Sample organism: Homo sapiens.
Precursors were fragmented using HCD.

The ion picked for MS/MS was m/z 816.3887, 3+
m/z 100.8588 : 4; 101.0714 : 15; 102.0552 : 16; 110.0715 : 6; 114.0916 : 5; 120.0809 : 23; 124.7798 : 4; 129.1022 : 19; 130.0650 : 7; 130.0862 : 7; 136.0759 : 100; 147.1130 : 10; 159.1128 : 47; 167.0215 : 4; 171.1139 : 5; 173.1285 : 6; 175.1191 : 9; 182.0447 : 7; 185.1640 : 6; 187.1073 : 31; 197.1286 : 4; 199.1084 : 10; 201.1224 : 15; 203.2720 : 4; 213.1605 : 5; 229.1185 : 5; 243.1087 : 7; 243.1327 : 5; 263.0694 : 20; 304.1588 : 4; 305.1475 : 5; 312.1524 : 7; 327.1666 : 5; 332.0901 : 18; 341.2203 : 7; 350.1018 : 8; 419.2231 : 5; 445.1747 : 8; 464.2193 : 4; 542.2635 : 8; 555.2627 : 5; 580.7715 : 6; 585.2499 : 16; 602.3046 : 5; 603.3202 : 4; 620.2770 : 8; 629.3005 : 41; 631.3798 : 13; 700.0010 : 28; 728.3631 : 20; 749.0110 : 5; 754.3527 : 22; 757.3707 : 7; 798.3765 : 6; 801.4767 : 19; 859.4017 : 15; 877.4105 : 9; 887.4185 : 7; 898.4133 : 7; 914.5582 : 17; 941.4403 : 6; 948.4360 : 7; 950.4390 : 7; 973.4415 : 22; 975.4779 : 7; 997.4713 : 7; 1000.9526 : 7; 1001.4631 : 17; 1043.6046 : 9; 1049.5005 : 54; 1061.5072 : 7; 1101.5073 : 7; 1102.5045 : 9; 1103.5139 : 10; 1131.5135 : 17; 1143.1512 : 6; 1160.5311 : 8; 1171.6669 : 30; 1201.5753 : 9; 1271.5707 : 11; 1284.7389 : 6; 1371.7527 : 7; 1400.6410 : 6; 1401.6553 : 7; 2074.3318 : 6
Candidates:
  SVYPTQEELEAVQNMVSHTER [99%]
PTMs: none
Elemental formula: C103H163N29O38S
Calculated monoisotopic mass: 2446.1435 Da
Mass error: +0.3 ppm
Explained intensity: 49%
From protein: Interleukin enhancer-binding factor 3 (ILF3, Q12906)
Taxon: Homo sapiens
Fragment annotation: 101.07 (imm Q), 102.06 (imm E), 110.07 (imm H), 136.08 (imm Y), 159.11 (a2), 175.12 (y1), 187.11 (b2), 304.16 (y2), 327.17 (int(PTQ)), 542.26 (y4), 585.25 (int(PTQEE)), 629.30 (y5), 728.36 (y6), 754.35 (y19^3), 757.37 (y13^2), 859.40 (y7), 877.41 (y15-18^2), 941.44 (y16-18^2), 950.44 (y16^2), 973.44 (y8), 1000.95 (y17^2), 1049.50 (y18^2), 1101.51 (y9), 1102.50 (y9 M+1), 1103.51 (y9 M+2), 1400.64 (y12), 1401.66 (y12 M+1)